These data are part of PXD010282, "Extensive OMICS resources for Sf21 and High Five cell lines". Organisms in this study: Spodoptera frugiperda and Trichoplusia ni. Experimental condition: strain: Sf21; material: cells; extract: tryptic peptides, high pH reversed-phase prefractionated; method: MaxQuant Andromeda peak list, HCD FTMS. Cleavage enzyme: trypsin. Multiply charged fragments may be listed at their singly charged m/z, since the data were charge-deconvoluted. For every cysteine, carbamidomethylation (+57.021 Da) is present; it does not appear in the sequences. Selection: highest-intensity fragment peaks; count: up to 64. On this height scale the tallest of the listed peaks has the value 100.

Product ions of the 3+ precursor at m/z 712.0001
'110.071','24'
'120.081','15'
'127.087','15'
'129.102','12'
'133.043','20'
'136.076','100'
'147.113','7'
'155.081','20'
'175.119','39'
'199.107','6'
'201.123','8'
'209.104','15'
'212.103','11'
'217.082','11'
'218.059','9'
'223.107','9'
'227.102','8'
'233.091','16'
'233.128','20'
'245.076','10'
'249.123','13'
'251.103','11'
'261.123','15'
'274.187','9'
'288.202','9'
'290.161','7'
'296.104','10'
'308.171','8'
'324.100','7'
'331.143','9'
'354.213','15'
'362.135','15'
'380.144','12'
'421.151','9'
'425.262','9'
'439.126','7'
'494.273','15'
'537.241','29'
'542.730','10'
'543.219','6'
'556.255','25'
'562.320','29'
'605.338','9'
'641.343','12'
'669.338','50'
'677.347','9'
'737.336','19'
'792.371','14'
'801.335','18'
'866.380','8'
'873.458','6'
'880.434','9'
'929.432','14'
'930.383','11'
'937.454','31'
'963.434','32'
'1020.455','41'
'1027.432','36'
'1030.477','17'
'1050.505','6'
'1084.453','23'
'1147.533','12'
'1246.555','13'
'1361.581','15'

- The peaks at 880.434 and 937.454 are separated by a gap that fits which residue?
  Between the peaks lies a gap of 57.020, matching glycine (G), for which the residue mass is 57.021.

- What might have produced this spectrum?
  HAVTM[Oxidation]LPGGGIGPECM[Oxidation]GYVR - 0.99

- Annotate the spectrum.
  175.119: y1 | 274.187: y2 | 494.273: y4 | 801.335: y6 | 930.383: y7 | 1027.432: y8 | 1084.453: y9 | 542.730: y9²⁺ | 209.104: b2 | 308.171: b3 | 556.255: b5 | 669.338: b6 | 880.434: b9 | 937.454: b10 | 737.336: y6-CH4SO | 866.380: y7-CH4SO | 963.434: y8-CH4SO | 1020.455: y9-CH4SO | 290.161: b3-H2O | 605.338: b6-CH4SO | 873.458: b10-CH4SO | 641.343: a6 | 127.087: internal PG-CO | 155.081: internal PG | 199.107: internal PE-CO | 201.123: internal VT | 212.103: internal PGG | 227.102: internal PE | 233.128: internal M[Oxidation]L-CO | 261.123: internal M[Oxidation]L | 110.071: immonium H | 133.043: immonium C(cam) | 136.076: immonium Y

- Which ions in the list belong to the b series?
  b2, b3, b5, b6, b9 and b10.